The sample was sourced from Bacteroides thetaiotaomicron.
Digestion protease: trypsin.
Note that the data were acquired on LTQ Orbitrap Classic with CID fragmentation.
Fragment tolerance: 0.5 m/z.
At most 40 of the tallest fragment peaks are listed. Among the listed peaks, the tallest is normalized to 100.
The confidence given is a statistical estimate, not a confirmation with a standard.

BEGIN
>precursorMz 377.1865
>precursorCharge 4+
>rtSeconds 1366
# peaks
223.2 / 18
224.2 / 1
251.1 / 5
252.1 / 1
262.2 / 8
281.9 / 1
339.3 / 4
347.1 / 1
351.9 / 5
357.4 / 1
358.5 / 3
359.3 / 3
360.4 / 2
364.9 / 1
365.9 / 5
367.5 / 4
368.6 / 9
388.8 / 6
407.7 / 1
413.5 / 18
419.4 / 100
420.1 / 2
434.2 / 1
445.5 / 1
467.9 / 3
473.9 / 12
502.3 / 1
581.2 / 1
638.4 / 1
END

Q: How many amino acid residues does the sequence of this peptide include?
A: It contains 13 residues.

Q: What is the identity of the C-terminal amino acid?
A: Lysine, i.e. K.

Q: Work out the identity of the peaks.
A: {"339.3": "y6++", "388.8": "y7++", "419.4": "y11+++", "473.9": "y12+++", "251.1": "b2", "223.2": "a2", "413.5": "y11-H2O+++ or y11-NH3+++"}

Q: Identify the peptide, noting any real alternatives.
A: SYDHNLVDKSAEK
Match confidence: near certain

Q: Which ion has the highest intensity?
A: Peak m/z 419.4 -> y11+++: the last 11 residues (DHNLVDKSAEK), charge 3+.

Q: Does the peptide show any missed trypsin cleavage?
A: 1 missed, following K9.

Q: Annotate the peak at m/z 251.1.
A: You are looking at b2 at m/z 251.1, which corresponds to the first 2 residues (SY), charge 1+.